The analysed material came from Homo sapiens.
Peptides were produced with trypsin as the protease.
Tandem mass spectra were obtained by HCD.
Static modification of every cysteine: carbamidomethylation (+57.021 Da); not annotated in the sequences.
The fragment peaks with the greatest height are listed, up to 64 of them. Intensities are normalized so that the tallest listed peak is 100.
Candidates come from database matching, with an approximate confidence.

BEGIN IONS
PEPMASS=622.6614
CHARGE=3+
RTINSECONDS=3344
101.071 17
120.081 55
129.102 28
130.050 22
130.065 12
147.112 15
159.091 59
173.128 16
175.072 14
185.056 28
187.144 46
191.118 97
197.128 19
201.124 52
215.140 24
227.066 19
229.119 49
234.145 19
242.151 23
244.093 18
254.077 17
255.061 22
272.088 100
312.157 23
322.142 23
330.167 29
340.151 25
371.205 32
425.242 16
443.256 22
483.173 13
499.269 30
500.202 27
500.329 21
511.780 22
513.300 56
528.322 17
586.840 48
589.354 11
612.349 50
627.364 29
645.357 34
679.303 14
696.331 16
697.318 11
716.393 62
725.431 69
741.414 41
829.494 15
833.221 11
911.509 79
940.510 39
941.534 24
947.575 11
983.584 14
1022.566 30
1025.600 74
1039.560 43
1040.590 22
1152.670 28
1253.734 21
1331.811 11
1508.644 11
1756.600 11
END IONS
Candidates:
#1 [Acetyl]-DNIDITLQWLIQHSK (prob. 0.99)
Modifications: acetylation on the N-terminus; Molecular formula: C84H132N22O26; Monoisotopic mass: 1864.9683 Da; Explained intensity: 43%; Cleavages seen: 13 of 14; Observed mass: 1864.962 Da; Order not shown by the fragments: D1-N2
Explained peaks: 101.071 is imm(Q), 129.102 is y1-H2O, 130.050 is a1, 147.112 is y1, 159.091 is imm(W), 234.145 is y2, 244.093 is a2, 254.077 is b2-H2O, 255.061 is b2-NH3, 272.088 is b2, 312.157 is int. DIT-H2O, 330.167 is int. DIT, 371.205 is y3, 483.173 is b4-NH3, 499.269 is y4, 500.202 is b4, 511.780 is y8-NH3²⁺, 612.349 is y5, 627.364 is y10²⁺, 696.331 is b6-H2O, 725.431 is y6, 741.414 is y12²⁺, 911.509 is y7, 1039.560 is y8, 1152.670 is y9